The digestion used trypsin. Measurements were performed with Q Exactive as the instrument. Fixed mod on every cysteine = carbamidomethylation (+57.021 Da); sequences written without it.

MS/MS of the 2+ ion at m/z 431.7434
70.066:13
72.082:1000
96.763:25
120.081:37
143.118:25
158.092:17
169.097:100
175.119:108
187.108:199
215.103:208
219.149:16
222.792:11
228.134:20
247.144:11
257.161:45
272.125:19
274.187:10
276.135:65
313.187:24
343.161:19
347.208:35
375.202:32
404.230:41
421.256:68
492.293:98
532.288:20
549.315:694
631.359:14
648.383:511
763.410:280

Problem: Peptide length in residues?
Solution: Number of residues: 8.

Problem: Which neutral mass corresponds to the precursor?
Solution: The value is 861.472 Da, the product of (m/z − 1.00728) and 2.

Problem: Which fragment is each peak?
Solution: {"y1 +R": 175.119, "y2 +V": 274.187, "y3 +F": 421.256, "y4 +A": 492.293, "y5 +G": 549.315, "y6 +V": 648.383, "y7 +D": 763.410, "b2 +VD": 215.103, "y1-17": 158.092, "y2-17": 257.161, "y3-17": 404.230, "y5-17": 532.288, "y6-17": 631.359, "a2": 187.108, "int. FV-28": 219.149, "int. VGA": 228.134, "int. FV": 247.144, "int. DVG": 272.125, "int. GAF": 276.135, "int. DVGA": 343.161, "int. VGAF": 375.202, "V immonium": 72.082, "F immonium": 120.081}

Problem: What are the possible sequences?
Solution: VDVGAFVR
Match confidence: firm

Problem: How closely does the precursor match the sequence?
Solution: The computed m/z is 431.7427; the error is therefore +1.6 ppm.